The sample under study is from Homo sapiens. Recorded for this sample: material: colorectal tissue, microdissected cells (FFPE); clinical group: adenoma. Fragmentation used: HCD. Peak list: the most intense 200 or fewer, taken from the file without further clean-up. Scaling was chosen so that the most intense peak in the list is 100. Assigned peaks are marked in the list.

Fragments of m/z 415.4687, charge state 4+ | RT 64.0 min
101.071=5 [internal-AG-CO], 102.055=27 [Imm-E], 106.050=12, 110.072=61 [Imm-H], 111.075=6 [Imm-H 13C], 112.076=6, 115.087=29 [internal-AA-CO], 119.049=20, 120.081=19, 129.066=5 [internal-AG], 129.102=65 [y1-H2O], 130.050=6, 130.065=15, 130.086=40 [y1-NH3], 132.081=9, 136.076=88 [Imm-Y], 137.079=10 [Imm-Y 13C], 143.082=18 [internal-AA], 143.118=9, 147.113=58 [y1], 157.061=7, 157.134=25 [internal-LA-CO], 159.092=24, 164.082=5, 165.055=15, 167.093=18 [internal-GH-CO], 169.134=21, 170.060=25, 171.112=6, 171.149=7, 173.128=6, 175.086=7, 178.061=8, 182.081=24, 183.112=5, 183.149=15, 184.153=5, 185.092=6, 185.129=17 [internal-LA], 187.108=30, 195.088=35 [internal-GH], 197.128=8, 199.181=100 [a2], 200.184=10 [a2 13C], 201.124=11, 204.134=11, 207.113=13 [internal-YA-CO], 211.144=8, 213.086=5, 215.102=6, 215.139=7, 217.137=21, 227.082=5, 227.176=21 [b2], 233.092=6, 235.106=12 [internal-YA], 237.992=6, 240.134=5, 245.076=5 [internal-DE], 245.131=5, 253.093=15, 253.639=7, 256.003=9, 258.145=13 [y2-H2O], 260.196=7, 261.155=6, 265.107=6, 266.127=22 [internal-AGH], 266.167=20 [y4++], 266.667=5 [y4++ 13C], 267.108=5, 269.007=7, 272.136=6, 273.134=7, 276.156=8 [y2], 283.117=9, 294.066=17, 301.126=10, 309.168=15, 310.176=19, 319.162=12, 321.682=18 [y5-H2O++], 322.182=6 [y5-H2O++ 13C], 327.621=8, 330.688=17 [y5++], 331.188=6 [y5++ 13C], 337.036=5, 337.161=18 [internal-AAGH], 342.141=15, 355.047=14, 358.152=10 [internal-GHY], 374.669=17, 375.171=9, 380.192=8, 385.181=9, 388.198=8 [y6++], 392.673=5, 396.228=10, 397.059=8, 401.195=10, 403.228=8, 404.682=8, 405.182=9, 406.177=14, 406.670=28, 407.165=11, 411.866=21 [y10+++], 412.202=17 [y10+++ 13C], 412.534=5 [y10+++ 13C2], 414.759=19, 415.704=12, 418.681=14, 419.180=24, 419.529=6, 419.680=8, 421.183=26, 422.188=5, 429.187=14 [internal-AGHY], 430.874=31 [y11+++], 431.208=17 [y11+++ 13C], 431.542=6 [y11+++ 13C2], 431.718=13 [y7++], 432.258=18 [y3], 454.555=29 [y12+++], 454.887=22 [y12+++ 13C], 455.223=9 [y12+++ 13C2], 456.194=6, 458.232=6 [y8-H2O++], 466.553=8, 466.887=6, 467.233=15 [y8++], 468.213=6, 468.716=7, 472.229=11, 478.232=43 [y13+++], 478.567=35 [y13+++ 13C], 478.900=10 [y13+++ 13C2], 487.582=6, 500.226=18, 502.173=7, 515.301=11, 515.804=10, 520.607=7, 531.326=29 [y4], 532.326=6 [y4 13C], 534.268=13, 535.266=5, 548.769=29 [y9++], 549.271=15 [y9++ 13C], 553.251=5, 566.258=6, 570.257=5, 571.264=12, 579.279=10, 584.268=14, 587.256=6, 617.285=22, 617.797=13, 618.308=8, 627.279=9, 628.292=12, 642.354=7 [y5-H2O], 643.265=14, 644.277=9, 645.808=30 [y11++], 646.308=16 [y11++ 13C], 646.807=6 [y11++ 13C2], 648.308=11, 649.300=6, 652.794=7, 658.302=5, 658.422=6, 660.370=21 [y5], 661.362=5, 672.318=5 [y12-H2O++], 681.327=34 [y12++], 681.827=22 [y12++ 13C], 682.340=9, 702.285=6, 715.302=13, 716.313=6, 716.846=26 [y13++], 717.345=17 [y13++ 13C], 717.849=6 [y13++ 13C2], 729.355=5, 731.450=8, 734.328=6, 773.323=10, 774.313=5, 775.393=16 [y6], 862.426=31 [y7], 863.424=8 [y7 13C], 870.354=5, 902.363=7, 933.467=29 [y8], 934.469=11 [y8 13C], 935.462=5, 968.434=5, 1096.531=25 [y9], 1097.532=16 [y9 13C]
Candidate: LLAAGHYASDEVREK
Confidence in the match: very high
Other contenders: none found
Elemental formula: C72H115N21O24
Theoretical neutral mass: 1657.8424 Da
Bond coverage: 13 of 14
Protein match: Spectrin alpha chain, non-erythrocytic 1 (SPTAN1, Q13813)
Neutral mass: 1657.846 Da
Residues the ladder does not order: none